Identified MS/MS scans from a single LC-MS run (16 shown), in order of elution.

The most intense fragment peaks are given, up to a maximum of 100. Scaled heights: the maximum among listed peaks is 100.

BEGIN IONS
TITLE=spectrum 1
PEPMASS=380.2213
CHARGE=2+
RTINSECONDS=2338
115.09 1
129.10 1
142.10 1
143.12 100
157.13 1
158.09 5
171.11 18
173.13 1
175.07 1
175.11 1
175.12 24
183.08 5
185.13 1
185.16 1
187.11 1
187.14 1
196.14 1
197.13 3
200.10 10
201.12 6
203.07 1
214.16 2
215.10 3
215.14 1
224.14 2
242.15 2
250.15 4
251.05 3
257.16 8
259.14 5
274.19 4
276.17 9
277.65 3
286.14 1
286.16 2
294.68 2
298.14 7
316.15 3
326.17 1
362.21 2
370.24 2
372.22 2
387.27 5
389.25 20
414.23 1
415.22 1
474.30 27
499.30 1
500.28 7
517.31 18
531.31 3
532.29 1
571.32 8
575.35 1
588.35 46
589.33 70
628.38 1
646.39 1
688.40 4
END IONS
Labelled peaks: y(1) +R 175.12, y(2) +V 274.19, y(3) +L 387.27, y(4) +S 474.30, y(5) +D 589.33, y(6) +V 688.40, b(2) +AV 171.11, b(3) +D 286.14, y(1)-NH3 158.09, y(2)-NH3 257.16, y(3)-NH3 370.24, y(5)-H2O 571.32, y(5)-H2O^2 286.16, a(2) 143.12, internal-SL-CO 173.13, internal-DS-CO 175.07, internal-VD-CO 187.11, internal-SL 201.12, internal-DS 203.07, internal-VD 215.10, internal-DSL-H2O 298.14, internal-DSL 316.15, internal-VDSL 415.22
Best hit: AVDSLVR (0.99)

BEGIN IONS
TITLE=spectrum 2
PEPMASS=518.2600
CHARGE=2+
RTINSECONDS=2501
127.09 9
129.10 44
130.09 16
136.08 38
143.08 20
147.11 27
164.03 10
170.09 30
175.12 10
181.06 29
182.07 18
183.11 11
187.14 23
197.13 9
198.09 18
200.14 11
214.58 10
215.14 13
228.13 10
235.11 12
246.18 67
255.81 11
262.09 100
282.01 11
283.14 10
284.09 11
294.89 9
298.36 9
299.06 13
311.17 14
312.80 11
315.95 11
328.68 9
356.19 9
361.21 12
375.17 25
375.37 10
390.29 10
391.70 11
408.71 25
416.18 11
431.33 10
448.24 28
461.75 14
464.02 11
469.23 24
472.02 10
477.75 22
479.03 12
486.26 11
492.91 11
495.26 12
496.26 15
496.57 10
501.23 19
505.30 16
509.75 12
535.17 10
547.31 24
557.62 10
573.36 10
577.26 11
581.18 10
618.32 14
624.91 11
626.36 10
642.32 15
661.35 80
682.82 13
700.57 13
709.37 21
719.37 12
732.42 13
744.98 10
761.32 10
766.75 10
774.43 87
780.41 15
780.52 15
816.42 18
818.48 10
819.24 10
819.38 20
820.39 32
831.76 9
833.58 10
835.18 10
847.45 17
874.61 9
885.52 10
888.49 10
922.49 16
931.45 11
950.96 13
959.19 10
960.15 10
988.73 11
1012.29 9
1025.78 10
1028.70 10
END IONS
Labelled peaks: y(1) +K 147.11, y(2) +V 246.18, y(3) +D 361.21, y(4) +S 448.24, y(5) +V 547.31, y(6) +N 661.35, y(7) +L 774.43, b(2) +NM[+15.9949] 262.09, b(3) +L 375.17, y(1)-H2O 129.10, y(1)-NH3 130.09, b(2)-CH4SO 198.09, b(3)-CH4SO 311.17, prec-CH4SO^2 486.26, prec-NH3^2 509.75, internal-NVSD 416.18
Best hit: NM[+15.9949]LNVSDVK (0.99)

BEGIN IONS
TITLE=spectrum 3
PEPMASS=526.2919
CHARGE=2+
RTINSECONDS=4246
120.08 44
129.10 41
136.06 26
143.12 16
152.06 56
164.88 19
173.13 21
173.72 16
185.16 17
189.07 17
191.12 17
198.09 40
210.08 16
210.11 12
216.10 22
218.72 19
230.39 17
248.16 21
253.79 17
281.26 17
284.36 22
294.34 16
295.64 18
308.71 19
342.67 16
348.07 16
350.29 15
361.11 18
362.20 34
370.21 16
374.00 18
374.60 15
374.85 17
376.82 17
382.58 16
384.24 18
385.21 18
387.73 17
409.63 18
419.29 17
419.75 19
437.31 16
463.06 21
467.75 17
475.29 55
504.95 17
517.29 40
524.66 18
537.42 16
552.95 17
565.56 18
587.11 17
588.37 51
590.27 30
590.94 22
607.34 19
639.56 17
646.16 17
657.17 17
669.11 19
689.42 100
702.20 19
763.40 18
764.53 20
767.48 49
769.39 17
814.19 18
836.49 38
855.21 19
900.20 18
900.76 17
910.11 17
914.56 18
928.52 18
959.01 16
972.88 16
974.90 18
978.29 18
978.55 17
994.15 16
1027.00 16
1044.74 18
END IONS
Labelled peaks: y(2) +TK 248.16, y(3) +N 362.20, y(4) +I 475.29, y(5) +I 588.37, y(6) +T 689.42, y(7) +F 836.49, b(3) +GSA 216.10, y(1)-H2O 129.10, b(3)-H2O 198.09, prec-H2O^2 517.29, imm. F 120.08
Best hit: GSAFTIINTK (0.99)

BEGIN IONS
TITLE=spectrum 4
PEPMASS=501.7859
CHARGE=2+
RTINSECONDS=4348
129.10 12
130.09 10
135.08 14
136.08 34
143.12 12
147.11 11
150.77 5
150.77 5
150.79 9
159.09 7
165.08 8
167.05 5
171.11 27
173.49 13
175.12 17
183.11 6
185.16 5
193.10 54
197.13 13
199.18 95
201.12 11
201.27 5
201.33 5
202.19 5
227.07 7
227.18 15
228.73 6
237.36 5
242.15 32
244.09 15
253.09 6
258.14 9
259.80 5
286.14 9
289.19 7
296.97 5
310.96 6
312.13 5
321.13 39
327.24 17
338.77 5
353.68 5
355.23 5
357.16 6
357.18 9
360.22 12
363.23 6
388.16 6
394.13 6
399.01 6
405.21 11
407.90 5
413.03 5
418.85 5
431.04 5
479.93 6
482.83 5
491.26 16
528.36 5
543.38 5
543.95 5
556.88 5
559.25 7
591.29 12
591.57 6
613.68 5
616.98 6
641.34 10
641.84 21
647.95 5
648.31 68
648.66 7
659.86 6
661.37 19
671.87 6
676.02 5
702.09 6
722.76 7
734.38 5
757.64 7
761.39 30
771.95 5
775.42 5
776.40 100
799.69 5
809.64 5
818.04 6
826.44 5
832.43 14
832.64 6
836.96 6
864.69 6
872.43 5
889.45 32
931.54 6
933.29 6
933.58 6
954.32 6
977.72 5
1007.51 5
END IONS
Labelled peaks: y(1) +K 147.11, y(3) +AA 289.19, y(4) +A 360.22, y(5) +M 491.26, y(7) +GI 661.37, y(8) +D 776.40, b(2) +LI 227.18, y(1)-H2O 129.10, y(1)-NH3 130.09, y(2)-NH3 201.12, a(2) 199.18, internal-IDG 286.14
Best hit: LIDGIMAAAK (0.99)

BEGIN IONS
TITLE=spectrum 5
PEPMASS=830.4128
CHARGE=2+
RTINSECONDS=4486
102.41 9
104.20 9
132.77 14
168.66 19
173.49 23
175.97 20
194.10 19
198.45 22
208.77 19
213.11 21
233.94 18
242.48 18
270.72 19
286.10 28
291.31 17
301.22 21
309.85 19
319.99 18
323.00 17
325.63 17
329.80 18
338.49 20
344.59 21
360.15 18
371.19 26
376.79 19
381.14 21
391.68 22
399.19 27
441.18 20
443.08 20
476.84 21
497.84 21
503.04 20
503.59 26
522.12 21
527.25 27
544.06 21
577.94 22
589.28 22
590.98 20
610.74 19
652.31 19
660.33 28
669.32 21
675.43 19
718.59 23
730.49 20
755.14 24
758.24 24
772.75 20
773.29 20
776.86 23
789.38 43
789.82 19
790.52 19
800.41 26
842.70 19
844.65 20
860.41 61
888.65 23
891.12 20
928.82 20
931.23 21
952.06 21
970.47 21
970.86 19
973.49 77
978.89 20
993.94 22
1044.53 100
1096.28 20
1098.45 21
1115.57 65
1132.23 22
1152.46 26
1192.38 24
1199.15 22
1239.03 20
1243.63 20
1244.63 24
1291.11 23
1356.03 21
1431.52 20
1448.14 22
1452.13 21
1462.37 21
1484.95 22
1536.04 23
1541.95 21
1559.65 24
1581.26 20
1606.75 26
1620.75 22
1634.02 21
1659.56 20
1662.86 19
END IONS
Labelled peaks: y(5) 660.33, y(6) +E 789.38, y(7) +A 860.41, y(8) +L 973.49, y(9) +A 1044.53, y(10) +A 1115.57, y(11) +Q 1243.63, b(8) 800.41, b(3)-H2O 286.10, b(4)-H2O 399.19, b(5)-H2O 527.25, b(7)-H2O 669.32, y(11)+i 1244.63
Best hit: ESSLQAALAEQEVER (0.99)

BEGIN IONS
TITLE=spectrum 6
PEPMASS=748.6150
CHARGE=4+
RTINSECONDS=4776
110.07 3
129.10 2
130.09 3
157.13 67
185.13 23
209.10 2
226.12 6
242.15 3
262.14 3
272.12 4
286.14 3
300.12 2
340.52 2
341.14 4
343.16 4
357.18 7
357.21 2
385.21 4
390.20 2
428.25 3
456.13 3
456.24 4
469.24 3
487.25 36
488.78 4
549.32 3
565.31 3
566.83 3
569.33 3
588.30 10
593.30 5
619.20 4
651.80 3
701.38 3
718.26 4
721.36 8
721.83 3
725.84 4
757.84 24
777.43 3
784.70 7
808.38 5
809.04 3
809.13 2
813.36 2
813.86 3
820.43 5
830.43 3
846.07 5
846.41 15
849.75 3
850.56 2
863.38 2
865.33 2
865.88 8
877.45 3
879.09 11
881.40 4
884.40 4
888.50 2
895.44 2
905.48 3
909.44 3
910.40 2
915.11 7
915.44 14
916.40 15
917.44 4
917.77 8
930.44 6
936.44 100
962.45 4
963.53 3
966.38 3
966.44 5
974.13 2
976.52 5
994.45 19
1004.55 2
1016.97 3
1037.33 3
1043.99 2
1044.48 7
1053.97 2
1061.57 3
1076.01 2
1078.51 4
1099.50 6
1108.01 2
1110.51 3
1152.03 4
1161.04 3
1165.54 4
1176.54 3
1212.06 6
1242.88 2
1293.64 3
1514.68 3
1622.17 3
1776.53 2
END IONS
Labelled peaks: y(2) +DK 262.14, y(3) +Q 390.20, y(4) +P 487.25, y(5) +T 588.30, y(6) +L 701.38, y(7) +E 830.43, y(9) +TM[+15.9949] 1078.51, y(10) +S 1165.54, y(11)^2 +H 651.80, y(13) +PD 1514.68, y(13)^2 757.84, y(15)^2 +SE 865.88, y(16)^2 +T 916.40, y(18)^2 +GV 994.45, y(19)^2 +V 1043.99, y(20)^2 +Q 1108.01, y(21)^2 +H 1176.54, y(21)^3 784.70, y(22)^2 +A 1212.06, y(22)^3 808.38, y(23)^3 +L 846.07, y(24)^3 +V 879.09, y(25)^3 +D 917.44, y(26)^3 +G 936.44, y(27)^3 +L 974.13, b(2) +AL 185.13, b(3) +G 242.15, b(4) +D 357.18, b(5) +V 456.24, b(6) +L 569.33, b(8) +AH 777.43, b(9) +Q 905.48, b(10) +V 1004.55, b(11) +G 1061.57, y(1)-H2O 129.10, y(1)-NH3 130.09, y(4)-H2O 469.24, y(5)-NH3^2 286.14, y(13)-CH4SO^2 725.84, y(14)-H2O^2 813.36, y(16)-CH4SO^2 884.40, y(18)-CH4SO^2 962.45, y(20)-CH4SO^2 1076.01, y(20)-NH3^2 1099.50, a(2) 157.13, a(5) 428.25, internal-AH 209.10, internal-PQ 226.12, internal-GDV 272.12, internal-PQD 341.14, internal-VGVT 357.21, internal-LGDV 385.21, imm. H 110.07, y(14)-H2O^2+i 813.86, y(25)^3+i 917.77
Best hit: ALGDVLAHQVGVTSEPDHSTM[+15.9949]ELTPQDK (0.99)

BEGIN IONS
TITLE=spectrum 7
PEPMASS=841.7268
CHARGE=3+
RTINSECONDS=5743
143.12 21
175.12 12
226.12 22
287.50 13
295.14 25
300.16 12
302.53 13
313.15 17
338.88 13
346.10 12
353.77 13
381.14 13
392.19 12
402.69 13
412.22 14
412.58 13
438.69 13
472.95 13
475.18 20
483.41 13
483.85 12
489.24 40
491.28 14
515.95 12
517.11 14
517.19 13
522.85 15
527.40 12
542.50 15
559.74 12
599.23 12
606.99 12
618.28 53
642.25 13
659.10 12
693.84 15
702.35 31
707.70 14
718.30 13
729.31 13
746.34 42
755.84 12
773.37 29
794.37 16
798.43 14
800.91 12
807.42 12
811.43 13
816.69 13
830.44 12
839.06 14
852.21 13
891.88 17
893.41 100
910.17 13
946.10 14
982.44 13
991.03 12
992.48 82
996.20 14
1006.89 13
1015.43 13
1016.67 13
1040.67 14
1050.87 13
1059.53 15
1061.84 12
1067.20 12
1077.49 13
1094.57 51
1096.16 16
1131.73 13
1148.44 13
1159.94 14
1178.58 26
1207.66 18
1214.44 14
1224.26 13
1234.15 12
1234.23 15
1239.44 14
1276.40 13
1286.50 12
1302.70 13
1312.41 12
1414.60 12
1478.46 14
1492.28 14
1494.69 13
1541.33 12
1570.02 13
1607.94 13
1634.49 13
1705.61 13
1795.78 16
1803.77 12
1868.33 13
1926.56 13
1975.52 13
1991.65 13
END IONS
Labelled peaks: y(1) +R 175.12, y(4) +AEN 489.24, y(5) +E 618.28, y(6) +Q 746.34, y(7) +F 893.41, y(8) +V 992.48, y(10) +SV 1178.58, y(12)^2 +PQ 702.35, b(3) +GLE 300.16, b(8) 773.37, y(6)-NH3 729.31, y(7)-NH3^2 438.69, y(12)-NH3^2 693.84, a(2) 143.12, internal-SPQ-H2O 295.14, internal-SPQ 313.15, internal-PQSV 412.22
Best hit: GLETTDGVMESPQSVVFQEAENR (0.90)

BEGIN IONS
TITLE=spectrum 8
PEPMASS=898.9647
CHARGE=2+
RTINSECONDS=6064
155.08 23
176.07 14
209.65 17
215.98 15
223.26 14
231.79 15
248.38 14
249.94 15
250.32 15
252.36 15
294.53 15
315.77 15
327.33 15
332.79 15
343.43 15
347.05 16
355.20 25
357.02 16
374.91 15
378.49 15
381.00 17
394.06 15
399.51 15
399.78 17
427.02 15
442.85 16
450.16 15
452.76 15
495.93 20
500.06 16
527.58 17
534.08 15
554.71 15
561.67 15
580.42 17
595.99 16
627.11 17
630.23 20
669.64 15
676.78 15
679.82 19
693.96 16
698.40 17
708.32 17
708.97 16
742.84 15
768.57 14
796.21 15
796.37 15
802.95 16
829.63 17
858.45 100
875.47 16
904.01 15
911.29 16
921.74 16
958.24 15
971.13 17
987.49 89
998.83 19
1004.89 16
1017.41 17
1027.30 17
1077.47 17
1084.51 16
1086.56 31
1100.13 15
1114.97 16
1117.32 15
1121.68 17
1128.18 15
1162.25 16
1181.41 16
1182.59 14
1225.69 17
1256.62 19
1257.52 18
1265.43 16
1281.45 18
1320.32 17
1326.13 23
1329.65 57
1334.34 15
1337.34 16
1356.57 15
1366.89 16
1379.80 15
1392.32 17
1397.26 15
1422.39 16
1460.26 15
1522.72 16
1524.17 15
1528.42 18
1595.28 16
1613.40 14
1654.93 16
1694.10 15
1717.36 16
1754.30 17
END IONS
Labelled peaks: y(8) 858.45, y(9) +E 987.49, y(10) +V 1086.56, y(12) +DQ 1329.65, b(2) +GP 155.08, b(4) +IS 355.20
Best hit: GPISIDQVEPAAAIMER (0.90)

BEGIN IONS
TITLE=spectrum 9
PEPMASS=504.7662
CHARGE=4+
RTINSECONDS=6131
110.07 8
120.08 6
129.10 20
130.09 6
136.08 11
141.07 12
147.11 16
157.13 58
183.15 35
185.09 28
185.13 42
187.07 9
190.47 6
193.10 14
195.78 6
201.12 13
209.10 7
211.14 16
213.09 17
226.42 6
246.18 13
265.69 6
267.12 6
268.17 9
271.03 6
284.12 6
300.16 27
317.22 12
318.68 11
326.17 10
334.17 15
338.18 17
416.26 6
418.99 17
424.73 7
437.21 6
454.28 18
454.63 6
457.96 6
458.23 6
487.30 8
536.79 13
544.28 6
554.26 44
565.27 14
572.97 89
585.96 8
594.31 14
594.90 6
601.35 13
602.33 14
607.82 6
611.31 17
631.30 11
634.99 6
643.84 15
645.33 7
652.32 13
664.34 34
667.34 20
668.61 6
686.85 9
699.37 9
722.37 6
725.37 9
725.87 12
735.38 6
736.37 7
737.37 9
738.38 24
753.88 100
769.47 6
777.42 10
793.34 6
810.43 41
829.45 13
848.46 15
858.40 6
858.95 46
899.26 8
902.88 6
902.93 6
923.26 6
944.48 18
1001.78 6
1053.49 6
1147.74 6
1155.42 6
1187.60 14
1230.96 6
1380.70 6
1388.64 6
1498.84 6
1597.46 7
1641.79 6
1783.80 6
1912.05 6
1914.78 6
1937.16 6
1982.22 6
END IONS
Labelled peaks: y(1) +K 147.11, y(2) +V 246.18, y(3) +A 317.22, y(4) +H 454.28, y(5) +F 601.35, y(5)^3 201.12, y(11)^2 643.84, y(12)^2 +Y 725.37, y(13)^2 +G 753.88, y(14)^2 +L 810.43, y(15)^2 +P 858.95, y(15)^3 572.97, y(16)^3 +D 611.31, y(17)^3 +A 634.99, b(2) +LA 185.13, b(3) +D 300.16, b(10)^2 536.79, b(11) +D 1187.60, b(11)^2 594.31, y(1)-H2O 129.10, y(1)-NH3 130.09, a(2) 157.13, internal-PL-CO 183.15, internal-DP-CO 185.09, internal-AD 187.07, internal-HA 209.10, internal-PL 211.14, internal-DP 213.09, internal-PLG 268.17, internal-ADP 284.12, internal-DPL 326.17, internal-LGY 334.17, internal-VDKD 458.23, internal-PLGYVD 645.33, imm. H 110.07, imm. F 120.08, imm. Y 136.08, y(12)^2+i 725.87
Best hit: LADPLGYVDKDDLFHAVK (0.99)
Apparently also in the isolation window: DLAHQVIALSEYR/3 at m/z 505.60, with y(2) 338.18, b(4) 437.21, y(4) 554.26, b(5) 565.27, b(6) 664.34, y(5) 667.34, y(6) 738.38, b(7) 777.42, b(8) 848.46

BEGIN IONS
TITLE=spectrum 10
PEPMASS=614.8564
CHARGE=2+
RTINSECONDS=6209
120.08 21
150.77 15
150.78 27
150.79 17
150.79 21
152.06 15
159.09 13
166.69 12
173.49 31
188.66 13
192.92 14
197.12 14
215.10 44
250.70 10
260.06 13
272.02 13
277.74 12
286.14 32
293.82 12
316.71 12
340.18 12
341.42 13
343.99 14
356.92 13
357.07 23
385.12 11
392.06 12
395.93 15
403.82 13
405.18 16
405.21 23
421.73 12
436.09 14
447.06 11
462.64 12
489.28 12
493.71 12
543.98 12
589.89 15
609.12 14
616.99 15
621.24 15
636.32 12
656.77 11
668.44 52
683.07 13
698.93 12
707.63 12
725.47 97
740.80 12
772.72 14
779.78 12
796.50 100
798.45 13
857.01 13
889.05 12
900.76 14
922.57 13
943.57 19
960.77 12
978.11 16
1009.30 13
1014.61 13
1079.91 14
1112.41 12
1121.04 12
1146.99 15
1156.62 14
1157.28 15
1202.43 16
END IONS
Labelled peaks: y(6) 668.44, y(7) +G 725.47, y(8) +A 796.50, y(9) +F 943.57, y(10) +A 1014.61, b(2) +VD 215.10, b(3) +A 286.14, internal-DAFA 405.18, imm. F 120.08
Best hit: VDAFAGPGLLLR (0.90)

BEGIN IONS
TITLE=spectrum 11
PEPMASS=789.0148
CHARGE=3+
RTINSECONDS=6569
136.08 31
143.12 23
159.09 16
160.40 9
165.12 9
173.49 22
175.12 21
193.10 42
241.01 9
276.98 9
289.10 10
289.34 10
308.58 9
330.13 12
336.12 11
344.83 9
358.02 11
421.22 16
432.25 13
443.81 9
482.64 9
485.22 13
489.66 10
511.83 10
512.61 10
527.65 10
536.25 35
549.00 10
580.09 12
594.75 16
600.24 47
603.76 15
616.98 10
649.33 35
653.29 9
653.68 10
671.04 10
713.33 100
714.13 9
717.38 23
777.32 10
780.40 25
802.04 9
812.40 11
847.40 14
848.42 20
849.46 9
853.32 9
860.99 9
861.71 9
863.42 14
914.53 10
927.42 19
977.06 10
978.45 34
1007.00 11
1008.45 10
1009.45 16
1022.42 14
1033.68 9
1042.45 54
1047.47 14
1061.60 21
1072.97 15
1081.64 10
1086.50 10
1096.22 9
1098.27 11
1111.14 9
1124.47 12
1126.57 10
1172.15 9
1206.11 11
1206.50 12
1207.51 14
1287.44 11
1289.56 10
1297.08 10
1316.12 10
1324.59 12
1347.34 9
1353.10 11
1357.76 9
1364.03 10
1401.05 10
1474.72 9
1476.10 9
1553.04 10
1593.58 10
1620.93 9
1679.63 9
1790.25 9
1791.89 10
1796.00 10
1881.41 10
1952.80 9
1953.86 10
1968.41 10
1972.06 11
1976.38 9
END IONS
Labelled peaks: y(1) +R 175.12, y(3) +M[+15.9949]Y 485.22, y(4) +D 600.24, y(5) +L 713.33, y(6) +V 812.40, y(7) +D 927.42, y(8) +D 1042.45, y(18)^2 1072.97, b(3) +GYD 336.12, b(9) 1022.42, b(14)^2 777.32, y(3)-CH4SO 421.22, y(4)-CH4SO 536.25, y(5)-CH4SO 649.33, y(7)-CH4SO 863.42, y(8)-CH4SO 978.45, b(11)-H2O 1206.50, b(11)-H2O^2 603.76, b(12)-H2O^2 653.29, a(2) 193.10, internal-VDD 330.13, imm. Y 136.08, b(11)-H2O+i 1207.51
Best hit: GYDATTHFETTVDDVLDM[+15.9949]YR (0.99)

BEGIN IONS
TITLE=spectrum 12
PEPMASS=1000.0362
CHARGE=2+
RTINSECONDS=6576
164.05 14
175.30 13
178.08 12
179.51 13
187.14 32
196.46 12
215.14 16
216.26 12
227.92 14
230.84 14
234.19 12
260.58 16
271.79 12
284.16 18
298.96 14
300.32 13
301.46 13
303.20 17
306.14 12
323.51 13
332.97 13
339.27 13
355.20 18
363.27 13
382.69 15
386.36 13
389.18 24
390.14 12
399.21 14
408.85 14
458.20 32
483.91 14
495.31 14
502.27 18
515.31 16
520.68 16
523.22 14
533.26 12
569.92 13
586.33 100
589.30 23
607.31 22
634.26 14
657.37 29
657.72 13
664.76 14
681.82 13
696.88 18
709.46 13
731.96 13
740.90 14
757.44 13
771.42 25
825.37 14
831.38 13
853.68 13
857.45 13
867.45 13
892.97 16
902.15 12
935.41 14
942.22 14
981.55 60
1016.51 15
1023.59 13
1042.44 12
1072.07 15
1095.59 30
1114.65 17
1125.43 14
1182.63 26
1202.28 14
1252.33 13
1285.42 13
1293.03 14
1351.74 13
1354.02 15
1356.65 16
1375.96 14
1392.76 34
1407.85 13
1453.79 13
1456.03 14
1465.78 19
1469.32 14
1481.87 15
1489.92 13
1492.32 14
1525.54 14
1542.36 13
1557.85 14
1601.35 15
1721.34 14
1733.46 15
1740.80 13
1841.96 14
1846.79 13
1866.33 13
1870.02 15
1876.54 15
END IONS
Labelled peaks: y(3) +GVK 303.20, y(5) +PW 586.33, y(6) +A 657.37, y(7) +N 771.42, y(9) +PI 981.55, y(10) +N 1095.59, y(11) +S 1182.63, y(13) +PI 1392.76, y(13)^2 696.88, y(17)^2 892.97, b(2) +TI 215.14, b(6) 607.31, b(3)-H2O 284.16, b(4)-H2O 355.20, b(5)-H2O 502.27, b(6)-H2O 589.30, a(2) 187.14, internal-SAF 306.14
Best hit: TISAFSPISNPINAPWGVK (0.99)

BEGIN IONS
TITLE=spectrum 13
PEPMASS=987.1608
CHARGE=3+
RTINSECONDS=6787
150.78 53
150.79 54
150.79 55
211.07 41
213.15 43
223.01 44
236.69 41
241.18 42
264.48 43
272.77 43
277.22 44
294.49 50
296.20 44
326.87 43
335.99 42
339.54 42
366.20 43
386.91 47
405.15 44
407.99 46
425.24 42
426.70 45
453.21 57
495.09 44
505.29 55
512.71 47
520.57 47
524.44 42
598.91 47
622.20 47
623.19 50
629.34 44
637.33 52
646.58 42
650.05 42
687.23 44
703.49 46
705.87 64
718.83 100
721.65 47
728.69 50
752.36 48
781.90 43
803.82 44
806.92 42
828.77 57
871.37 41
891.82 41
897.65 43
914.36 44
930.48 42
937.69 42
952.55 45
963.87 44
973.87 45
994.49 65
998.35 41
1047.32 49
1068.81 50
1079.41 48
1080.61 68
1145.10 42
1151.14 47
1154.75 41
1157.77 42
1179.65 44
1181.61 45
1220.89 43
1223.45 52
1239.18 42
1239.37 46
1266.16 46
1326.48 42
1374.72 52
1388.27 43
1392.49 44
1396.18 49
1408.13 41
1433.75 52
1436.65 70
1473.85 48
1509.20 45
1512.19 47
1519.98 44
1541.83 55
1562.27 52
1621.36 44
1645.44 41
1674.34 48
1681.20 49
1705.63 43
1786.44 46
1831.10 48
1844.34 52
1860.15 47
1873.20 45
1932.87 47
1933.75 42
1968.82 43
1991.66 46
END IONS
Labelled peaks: y(3) +YDR 453.21, y(5) +AL 637.33, y(6) +D 752.36, y(8) +EL 994.49, y(12) 1436.65, y(12)^2 718.83, b(3) +VPV 296.20, b(9) 952.55, b(11) +GA 1080.61, y(17)-H2O 1932.87
Best hit: VPVPLISM[+15.9949]VGASNELPESEELDALYDR (0.90)

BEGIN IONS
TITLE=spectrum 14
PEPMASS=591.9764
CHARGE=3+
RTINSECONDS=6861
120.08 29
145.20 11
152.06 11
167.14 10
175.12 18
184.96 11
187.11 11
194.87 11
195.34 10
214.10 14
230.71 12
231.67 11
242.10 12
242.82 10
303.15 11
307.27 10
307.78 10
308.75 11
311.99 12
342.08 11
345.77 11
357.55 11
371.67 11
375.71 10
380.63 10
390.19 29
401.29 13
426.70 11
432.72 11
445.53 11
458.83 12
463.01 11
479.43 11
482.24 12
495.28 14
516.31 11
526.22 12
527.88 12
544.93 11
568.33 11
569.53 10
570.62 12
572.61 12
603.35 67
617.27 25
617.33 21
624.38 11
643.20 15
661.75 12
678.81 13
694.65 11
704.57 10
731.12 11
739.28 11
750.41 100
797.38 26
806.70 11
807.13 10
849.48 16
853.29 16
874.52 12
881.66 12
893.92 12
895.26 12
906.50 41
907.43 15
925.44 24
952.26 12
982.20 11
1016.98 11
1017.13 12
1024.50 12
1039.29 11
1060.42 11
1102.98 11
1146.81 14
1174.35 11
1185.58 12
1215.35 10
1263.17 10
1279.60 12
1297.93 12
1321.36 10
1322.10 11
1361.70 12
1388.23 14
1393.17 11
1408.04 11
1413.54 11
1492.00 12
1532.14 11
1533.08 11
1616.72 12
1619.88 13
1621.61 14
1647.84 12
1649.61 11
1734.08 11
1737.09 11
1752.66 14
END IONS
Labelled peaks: y(1) +R 175.12, y(3) +LL 401.29, y(4) +D 516.31, y(5) +S 603.35, y(6) +F 750.41, y(6)^2 375.71, y(7) +V 849.48, y(8) +G 906.50, b(7) 526.22, b(10) +VTA 797.38, b(12) +AG 925.44, b(13) +V 1024.50, b(12)-H2O 907.43, imm. F 120.08
Best hit: GPGAGADVTAAGVFSDLLR (0.99)

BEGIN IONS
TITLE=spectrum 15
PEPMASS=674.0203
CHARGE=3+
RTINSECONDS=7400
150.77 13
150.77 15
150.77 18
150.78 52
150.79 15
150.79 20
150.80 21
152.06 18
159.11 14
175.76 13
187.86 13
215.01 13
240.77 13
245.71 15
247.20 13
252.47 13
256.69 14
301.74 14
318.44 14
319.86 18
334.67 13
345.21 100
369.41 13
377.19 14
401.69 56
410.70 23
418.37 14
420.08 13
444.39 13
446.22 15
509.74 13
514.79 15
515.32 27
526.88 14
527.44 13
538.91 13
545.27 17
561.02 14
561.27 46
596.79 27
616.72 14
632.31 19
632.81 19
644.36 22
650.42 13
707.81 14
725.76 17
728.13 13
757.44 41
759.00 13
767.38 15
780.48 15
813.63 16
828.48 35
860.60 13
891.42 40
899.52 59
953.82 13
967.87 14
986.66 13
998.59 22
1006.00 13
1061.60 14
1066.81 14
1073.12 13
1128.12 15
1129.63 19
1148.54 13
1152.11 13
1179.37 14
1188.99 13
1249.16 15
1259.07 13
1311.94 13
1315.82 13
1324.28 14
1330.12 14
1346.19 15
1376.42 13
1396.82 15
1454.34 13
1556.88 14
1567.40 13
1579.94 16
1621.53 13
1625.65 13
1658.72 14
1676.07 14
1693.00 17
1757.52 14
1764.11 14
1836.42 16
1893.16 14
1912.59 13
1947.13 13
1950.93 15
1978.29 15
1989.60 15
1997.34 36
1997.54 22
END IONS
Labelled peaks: y(3) +PTK 345.21, y(5) +GL 515.32, y(6) +E 644.36, y(7) +L 757.44, y(8) +A 828.48, y(9) +A 899.52, y(10) +V 998.59, y(11) +M 1129.63, b(10) 891.42
Best hit: M[+15.9949]SGIATATAAMVAALEGLPTK (0.90)

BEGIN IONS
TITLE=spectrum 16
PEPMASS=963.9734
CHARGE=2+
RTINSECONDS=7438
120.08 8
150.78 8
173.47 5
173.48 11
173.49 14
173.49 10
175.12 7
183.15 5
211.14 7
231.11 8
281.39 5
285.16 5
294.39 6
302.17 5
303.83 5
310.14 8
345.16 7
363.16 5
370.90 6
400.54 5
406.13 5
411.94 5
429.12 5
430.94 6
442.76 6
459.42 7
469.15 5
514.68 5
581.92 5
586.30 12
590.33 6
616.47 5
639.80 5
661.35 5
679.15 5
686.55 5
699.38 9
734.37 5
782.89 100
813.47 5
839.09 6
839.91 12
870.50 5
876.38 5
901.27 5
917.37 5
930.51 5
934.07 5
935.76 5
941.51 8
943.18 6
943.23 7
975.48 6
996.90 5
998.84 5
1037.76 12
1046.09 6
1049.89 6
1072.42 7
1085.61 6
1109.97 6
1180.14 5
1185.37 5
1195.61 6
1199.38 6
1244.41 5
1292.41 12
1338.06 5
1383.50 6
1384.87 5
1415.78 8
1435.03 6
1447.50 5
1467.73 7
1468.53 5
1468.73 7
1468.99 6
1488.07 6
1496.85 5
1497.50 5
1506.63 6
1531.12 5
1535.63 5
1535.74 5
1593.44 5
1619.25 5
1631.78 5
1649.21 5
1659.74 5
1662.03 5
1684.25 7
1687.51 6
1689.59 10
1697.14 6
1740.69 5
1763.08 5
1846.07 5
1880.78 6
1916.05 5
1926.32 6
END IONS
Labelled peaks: y(1) +R 175.12, y(4) +TYF 586.30, y(5) +L 699.38, y(7) +EI 941.51, y(11) 1467.73, y(11)^2 734.37, y(12)^2 +P 782.89, y(13)^2 +N 839.91, b(3) +FTN 363.16, b(2)-H2O 231.11, b(3)-H2O 345.16, internal-PPD 310.14, imm. F 120.08, y(11)+i 1468.73
Best hit: FTNPPDWQEILTYFR (0.99)

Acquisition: Derived from Chlamydomonas reinhardtii. Digested with trypsin. MS/MS acquired on Orbitrap Fusion.